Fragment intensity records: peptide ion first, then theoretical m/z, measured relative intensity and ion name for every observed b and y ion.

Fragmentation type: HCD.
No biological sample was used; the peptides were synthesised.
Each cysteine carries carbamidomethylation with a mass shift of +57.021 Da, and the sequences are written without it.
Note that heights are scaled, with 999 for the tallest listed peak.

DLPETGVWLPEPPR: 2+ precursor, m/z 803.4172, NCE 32
mz=175.119; relInt=60; annotation=y(1)
mz=229.118; relInt=50; annotation=b(2)
mz=272.172; relInt=30; annotation=y(2)
mz=326.171; relInt=30; annotation=b(3)
mz=369.224; relInt=599; annotation=y(3)
mz=455.214; relInt=20; annotation=b(4)
mz=498.267; relInt=30; annotation=y(4)
mz=556.261; relInt=20; annotation=b(5)
mz=595.320; relInt=999; annotation=y(5)
mz=613.283; relInt=20; annotation=b(6)
mz=689.362; relInt=150; annotation=y(12)^2
mz=708.404; relInt=390; annotation=y(6)
mz=712.351; relInt=40; annotation=b(7)
mz=894.483; relInt=929; annotation=y(7)
mz=898.430; relInt=60; annotation=b(8)
mz=993.552; relInt=150; annotation=y(8)
mz=1011.515; relInt=40; annotation=b(9)
mz=1050.573; relInt=400; annotation=y(9)
mz=1151.621; relInt=430; annotation=y(10)
mz=1280.663; relInt=150; annotation=y(11)
mz=1377.716; relInt=200; annotation=y(12)

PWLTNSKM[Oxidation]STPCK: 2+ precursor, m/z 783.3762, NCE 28
mz=284.139; relInt=999; annotation=b(2)
mz=307.143; relInt=115; annotation=y(2)
mz=397.223; relInt=307; annotation=b(3)
mz=404.196; relInt=807; annotation=y(3)
mz=498.271; relInt=77; annotation=b(4)
mz=505.244; relInt=38; annotation=y(4)
mz=641.810; relInt=230; annotation=y(11)^2
mz=734.850; relInt=192; annotation=y(12)^2
mz=739.311; relInt=77; annotation=y(6)
mz=867.406; relInt=38; annotation=y(7)
mz=954.438; relInt=115; annotation=y(8)
mz=1068.481; relInt=192; annotation=y(9)
mz=1162.556; relInt=192; annotation=b(10)
mz=1169.529; relInt=307; annotation=y(10)
mz=1282.613; relInt=307; annotation=y(11)

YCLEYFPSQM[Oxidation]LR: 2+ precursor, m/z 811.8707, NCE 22
mz=175.119; relInt=20; annotation=y(1)
mz=324.101; relInt=360; annotation=b(2)
mz=435.238; relInt=20; annotation=y(3)
mz=437.185; relInt=160; annotation=b(3)
mz=563.297; relInt=20; annotation=y(4)
mz=566.228; relInt=260; annotation=b(4)
mz=650.329; relInt=70; annotation=y(5)
mz=729.291; relInt=140; annotation=b(5)
mz=730.339; relInt=50; annotation=y(11)^2
mz=747.382; relInt=999; annotation=y(6)
mz=876.360; relInt=200; annotation=b(6)
mz=894.450; relInt=500; annotation=y(7)
mz=1057.514; relInt=360; annotation=y(8)
mz=1186.556; relInt=230; annotation=y(9)
mz=1299.640; relInt=250; annotation=y(10)

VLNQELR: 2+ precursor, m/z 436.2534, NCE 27
mz=175.119; relInt=40; annotation=y(1)
mz=213.160; relInt=190; annotation=b(2)
mz=288.203; relInt=80; annotation=y(2)
mz=327.203; relInt=20; annotation=b(3)
mz=330.177; relInt=40; annotation=y(5)^2
mz=386.719; relInt=50; annotation=y(6)^2
mz=417.246; relInt=70; annotation=y(3)
mz=545.304; relInt=130; annotation=y(4)
mz=659.347; relInt=999; annotation=y(5)
mz=772.431; relInt=210; annotation=y(6)

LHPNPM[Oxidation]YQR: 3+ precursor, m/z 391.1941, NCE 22
mz=175.119; relInt=50; annotation=y(1)
mz=233.624; relInt=20; annotation=y(3)^2
mz=251.150; relInt=480; annotation=b(2)
mz=280.153; relInt=140; annotation=b(5)^2
mz=303.178; relInt=110; annotation=y(2)
mz=353.671; relInt=70; annotation=b(6)^2
mz=355.668; relInt=999; annotation=y(5)^2
mz=461.216; relInt=100; annotation=y(7)^2
mz=462.246; relInt=480; annotation=b(4)
mz=466.241; relInt=579; annotation=y(3)
mz=559.299; relInt=40; annotation=b(5)
mz=613.276; relInt=80; annotation=y(4)
mz=706.334; relInt=50; annotation=b(6)
mz=710.329; relInt=60; annotation=y(5)

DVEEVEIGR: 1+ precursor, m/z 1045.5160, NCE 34
mz=175.119; relInt=589; annotation=y(1)
mz=215.103; relInt=170; annotation=b(2)
mz=232.140; relInt=230; annotation=y(2)
mz=344.145; relInt=450; annotation=b(3)
mz=345.224; relInt=929; annotation=y(3)
mz=473.188; relInt=999; annotation=b(4)
mz=474.267; relInt=140; annotation=y(4)
mz=572.256; relInt=470; annotation=b(5)
mz=573.336; relInt=639; annotation=y(5)
mz=701.299; relInt=320; annotation=b(6)
mz=702.378; relInt=430; annotation=y(6)
mz=814.383; relInt=60; annotation=b(7)
mz=831.421; relInt=50; annotation=y(7)
mz=930.489; relInt=849; annotation=y(8)

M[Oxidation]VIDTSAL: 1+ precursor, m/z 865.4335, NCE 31
mz=132.102; relInt=20; annotation=y(1)
mz=203.139; relInt=40; annotation=y(2)
mz=247.111; relInt=999; annotation=b(2)
mz=290.171; relInt=40; annotation=y(3)
mz=360.195; relInt=949; annotation=b(3)
mz=391.219; relInt=40; annotation=y(4)
mz=475.222; relInt=380; annotation=b(4)
mz=506.246; relInt=30; annotation=y(5)
mz=576.270; relInt=170; annotation=b(5)
mz=619.330; relInt=40; annotation=y(6)
mz=663.302; relInt=50; annotation=b(6)
mz=734.339; relInt=40; annotation=b(7)

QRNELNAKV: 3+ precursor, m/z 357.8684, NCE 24
mz=118.086; relInt=60; annotation=y(1)
mz=216.134; relInt=20; annotation=y(4)^2
mz=246.181; relInt=260; annotation=y(2)
mz=264.630; relInt=230; annotation=b(4)^2
mz=272.676; relInt=30; annotation=y(5)^2
mz=285.167; relInt=40; annotation=b(2)
mz=317.218; relInt=210; annotation=y(3)
mz=321.172; relInt=40; annotation=b(5)^2
mz=378.193; relInt=10; annotation=b(6)^2
mz=399.210; relInt=90; annotation=b(3)
mz=431.261; relInt=889; annotation=y(4)
mz=472.270; relInt=70; annotation=y(8)^2
mz=477.759; relInt=110; annotation=b(8)^2
mz=528.253; relInt=999; annotation=b(4)
mz=544.345; relInt=120; annotation=y(5)
mz=641.337; relInt=80; annotation=b(5)
mz=755.379; relInt=20; annotation=b(6)
mz=826.417; relInt=30; annotation=b(7)

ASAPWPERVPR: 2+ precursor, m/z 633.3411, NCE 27
mz=175.119; relInt=269; annotation=y(1)
mz=272.172; relInt=154; annotation=y(2)
mz=371.240; relInt=115; annotation=y(3)
mz=377.222; relInt=141; annotation=y(6)^2
mz=518.788; relInt=999; annotation=y(8)^2
mz=527.341; relInt=512; annotation=y(4)
mz=546.285; relInt=166; annotation=b(10)^2
mz=554.307; relInt=320; annotation=y(9)^2
mz=597.823; relInt=115; annotation=y(10)^2
mz=739.341; relInt=154; annotation=b(7)
mz=753.437; relInt=243; annotation=y(6)
mz=895.442; relInt=77; annotation=b(8)
mz=994.510; relInt=192; annotation=b(9)
mz=1036.569; relInt=115; annotation=y(8)
mz=1091.563; relInt=154; annotation=b(10)

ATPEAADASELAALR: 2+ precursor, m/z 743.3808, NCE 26
mz=173.092; relInt=20; annotation=b(2)
mz=175.119; relInt=10; annotation=y(1)
mz=288.203; relInt=10; annotation=y(2)
mz=359.240; relInt=30; annotation=y(3)
mz=399.187; relInt=10; annotation=b(4)
mz=430.277; relInt=20; annotation=y(4)
mz=470.225; relInt=20; annotation=b(5)
mz=541.262; relInt=20; annotation=b(6)
mz=543.361; relInt=20; annotation=y(5)
mz=657.338; relInt=999; annotation=y(13)^2
mz=672.404; relInt=20; annotation=y(6)
mz=707.862; relInt=20; annotation=y(14)^2
mz=759.436; relInt=70; annotation=y(7)
mz=830.473; relInt=60; annotation=y(8)
mz=945.500; relInt=90; annotation=y(9)
mz=1016.537; relInt=100; annotation=y(10)
mz=1087.574; relInt=110; annotation=y(11)
mz=1216.617; relInt=30; annotation=y(12)
mz=1313.670; relInt=50; annotation=y(13)

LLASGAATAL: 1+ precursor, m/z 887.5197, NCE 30
mz=203.139; relInt=175; annotation=y(2)
mz=227.175; relInt=688; annotation=b(2)
mz=298.213; relInt=432; annotation=b(3)
mz=503.282; relInt=216; annotation=y(6)
mz=513.303; relInt=999; annotation=b(6)
mz=584.340; relInt=472; annotation=b(7)
mz=685.388; relInt=419; annotation=b(8)
mz=756.425; relInt=472; annotation=b(9)

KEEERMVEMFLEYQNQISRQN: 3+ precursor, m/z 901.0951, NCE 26
mz=133.061; relInt=225; annotation=y(1)
mz=261.119; relInt=125; annotation=y(2)
mz=417.220; relInt=275; annotation=y(3)
mz=430.223; relInt=175; annotation=y(7)^2
mz=494.252; relInt=100; annotation=y(8)^2
mz=504.252; relInt=874; annotation=y(4)
mz=516.245; relInt=200; annotation=b(8)^2
mz=575.784; relInt=100; annotation=y(9)^2
mz=581.765; relInt=325; annotation=b(9)^2
mz=617.337; relInt=524; annotation=y(5)
mz=655.299; relInt=724; annotation=b(10)^2
mz=696.847; relInt=50; annotation=y(11)^2
mz=711.841; relInt=774; annotation=b(11)^2
mz=745.395; relInt=250; annotation=y(6)
mz=776.363; relInt=999; annotation=b(12)^2
mz=857.894; relInt=375; annotation=b(13)^2
mz=859.438; relInt=849; annotation=y(7)
mz=902.440; relInt=75; annotation=b(7)
mz=921.924; relInt=275; annotation=b(14)^2
mz=978.945; relInt=200; annotation=b(15)^2
mz=987.497; relInt=425; annotation=y(8)
mz=1031.483; relInt=175; annotation=b(8)
mz=1042.974; relInt=225; annotation=b(16)^2
mz=1099.516; relInt=225; annotation=b(17)^2
mz=1143.032; relInt=100; annotation=b(18)^2
mz=1150.560; relInt=425; annotation=y(9)
mz=1162.523; relInt=150; annotation=b(9)
mz=1221.083; relInt=225; annotation=b(19)^2
mz=1279.603; relInt=200; annotation=y(10)
mz=1287.092; relInt=75; annotation=y(20)^2
mz=1309.592; relInt=100; annotation=b(10)

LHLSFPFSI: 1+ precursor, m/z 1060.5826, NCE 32
mz=219.134; relInt=20; annotation=y(2)
mz=251.150; relInt=999; annotation=b(2)
mz=364.234; relInt=709; annotation=b(3)
mz=451.266; relInt=310; annotation=b(4)
mz=463.255; relInt=410; annotation=y(4)
mz=598.335; relInt=360; annotation=b(5)
mz=610.324; relInt=210; annotation=y(5)
mz=695.388; relInt=30; annotation=b(6)
mz=697.356; relInt=30; annotation=y(6)
mz=810.440; relInt=30; annotation=y(7)
mz=842.456; relInt=70; annotation=b(7)
mz=929.488; relInt=70; annotation=b(8)
mz=947.499; relInt=80; annotation=y(8)